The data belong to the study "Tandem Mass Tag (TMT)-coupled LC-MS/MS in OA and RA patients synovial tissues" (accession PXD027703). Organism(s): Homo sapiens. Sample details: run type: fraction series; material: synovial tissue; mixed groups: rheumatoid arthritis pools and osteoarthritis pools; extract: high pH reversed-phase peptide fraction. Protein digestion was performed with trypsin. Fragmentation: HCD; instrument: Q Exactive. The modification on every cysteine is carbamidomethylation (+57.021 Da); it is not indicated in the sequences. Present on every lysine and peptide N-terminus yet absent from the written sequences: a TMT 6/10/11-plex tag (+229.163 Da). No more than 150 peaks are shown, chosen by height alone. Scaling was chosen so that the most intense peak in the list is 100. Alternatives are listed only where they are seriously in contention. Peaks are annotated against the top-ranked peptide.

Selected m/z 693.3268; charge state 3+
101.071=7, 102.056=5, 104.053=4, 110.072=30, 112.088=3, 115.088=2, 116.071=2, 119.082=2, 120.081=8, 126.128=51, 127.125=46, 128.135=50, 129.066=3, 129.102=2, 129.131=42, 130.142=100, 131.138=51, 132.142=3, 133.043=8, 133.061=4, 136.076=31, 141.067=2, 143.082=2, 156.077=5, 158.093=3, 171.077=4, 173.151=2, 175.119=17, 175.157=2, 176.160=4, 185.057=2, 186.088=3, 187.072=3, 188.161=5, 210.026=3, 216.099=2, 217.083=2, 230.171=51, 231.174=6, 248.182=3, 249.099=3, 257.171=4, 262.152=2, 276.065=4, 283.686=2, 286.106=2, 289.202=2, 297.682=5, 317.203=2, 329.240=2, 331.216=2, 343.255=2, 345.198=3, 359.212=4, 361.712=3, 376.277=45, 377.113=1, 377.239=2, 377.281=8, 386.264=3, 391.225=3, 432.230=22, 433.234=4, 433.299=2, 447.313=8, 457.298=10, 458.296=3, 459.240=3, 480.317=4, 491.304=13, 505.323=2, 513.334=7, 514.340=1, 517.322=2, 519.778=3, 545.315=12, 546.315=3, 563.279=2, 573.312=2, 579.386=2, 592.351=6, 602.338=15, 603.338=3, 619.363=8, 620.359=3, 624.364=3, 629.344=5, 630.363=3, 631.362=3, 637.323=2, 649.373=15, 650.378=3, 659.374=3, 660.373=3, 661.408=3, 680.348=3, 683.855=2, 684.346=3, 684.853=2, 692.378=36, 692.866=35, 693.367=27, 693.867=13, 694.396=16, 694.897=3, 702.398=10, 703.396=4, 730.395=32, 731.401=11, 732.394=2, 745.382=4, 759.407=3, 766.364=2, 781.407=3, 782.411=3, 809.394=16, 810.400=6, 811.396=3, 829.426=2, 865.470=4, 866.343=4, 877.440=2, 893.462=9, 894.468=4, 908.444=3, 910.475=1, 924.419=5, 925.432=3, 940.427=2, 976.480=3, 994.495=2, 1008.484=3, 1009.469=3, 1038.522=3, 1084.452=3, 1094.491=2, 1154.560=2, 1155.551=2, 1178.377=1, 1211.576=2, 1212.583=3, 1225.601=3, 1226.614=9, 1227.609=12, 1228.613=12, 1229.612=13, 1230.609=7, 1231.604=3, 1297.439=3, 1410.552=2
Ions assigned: Imm-Q 101.071, reporter ion 126.128, reporter ion 127.125, reporter ion 128.135, reporter ion 129.131, reporter ion 130.142, reporter ion 131.138, reporter ion iso1 132.142, Imm-C(cam) 133.043, Imm-Y 136.076, tag ion 230.171, tag ion iso1 231.174, b1 317.203, y1 376.277, internal-TCD 377.113, y1 iso1 377.281, b2 432.230, b2 iso1 433.234, y2 491.304, a3 517.322, b3 545.315, b3 iso1 546.315, y3 592.351, b4 602.338, b4 iso1 603.338, y4-H2O 631.362, y4 649.373, y4 iso1 650.378, a5 702.398, a5 iso1 703.396, b5 730.395, b5 iso1 731.401, y5 809.394, y5 iso1 810.400, b6 893.462, b6 iso1 894.468, y6 924.419, b7 994.495, y7 1084.452
Proposed peptides:
1) SDIGQYTCDCGTDK - 0.99
PTMs: only the fixed ones
Chemical formula: C79[13C]8H138N20[15N]2O32S2
Calculated mass: 2076.9498 Da
Backbone bonds with an ion: 13 of 13
Protein's organism: Homo sapiens
Neutral mass: 2076.959 Da